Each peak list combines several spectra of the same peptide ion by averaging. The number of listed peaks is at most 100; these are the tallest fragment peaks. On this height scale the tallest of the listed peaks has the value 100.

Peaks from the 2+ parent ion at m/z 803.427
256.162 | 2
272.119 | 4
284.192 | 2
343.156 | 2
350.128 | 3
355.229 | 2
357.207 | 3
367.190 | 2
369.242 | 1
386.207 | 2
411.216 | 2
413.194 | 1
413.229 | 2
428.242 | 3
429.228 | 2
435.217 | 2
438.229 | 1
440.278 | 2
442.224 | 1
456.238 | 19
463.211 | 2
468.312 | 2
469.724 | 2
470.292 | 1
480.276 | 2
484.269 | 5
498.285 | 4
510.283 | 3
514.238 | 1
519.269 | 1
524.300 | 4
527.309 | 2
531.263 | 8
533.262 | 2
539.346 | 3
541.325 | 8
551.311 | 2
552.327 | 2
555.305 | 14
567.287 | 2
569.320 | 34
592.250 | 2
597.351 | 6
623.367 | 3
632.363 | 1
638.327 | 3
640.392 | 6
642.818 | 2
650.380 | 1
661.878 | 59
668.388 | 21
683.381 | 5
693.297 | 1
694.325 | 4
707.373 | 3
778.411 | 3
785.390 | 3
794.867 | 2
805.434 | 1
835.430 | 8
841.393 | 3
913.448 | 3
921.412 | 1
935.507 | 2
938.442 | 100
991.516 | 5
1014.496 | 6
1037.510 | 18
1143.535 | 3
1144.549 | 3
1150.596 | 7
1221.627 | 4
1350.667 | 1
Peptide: ALAEALVPFYPMAGR 0.99
Modifications: none; Theoretical neutral mass: 1604.8385 Da; Intensity explained: 57%; Bond coverage: 8 of 14; Residues the ladder does not order: A1-A3, P11-R15
Annotated peaks:
531.263 y5
694.325 y6
841.393 y7
938.442 y8
469.724 y8^2+
1037.510 y9
1150.596 y10
1221.627 y11
1350.667 y12
256.162 b3
456.238 b5
569.320 b6
668.388 b7
514.238 y5-NH3
921.412 y8-NH3
567.287 y10-NH3^2+
367.190 b4-H2O
438.229 b5-H2O
551.311 b6-H2O
650.380 b7-H2O
428.242 a5
541.325 a6
640.392 a7
272.119 int. AEA
284.192 int. ALV
413.229 int. EALV

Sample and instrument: Organism of origin: Zea mays. Fragmentation was carried out by CID.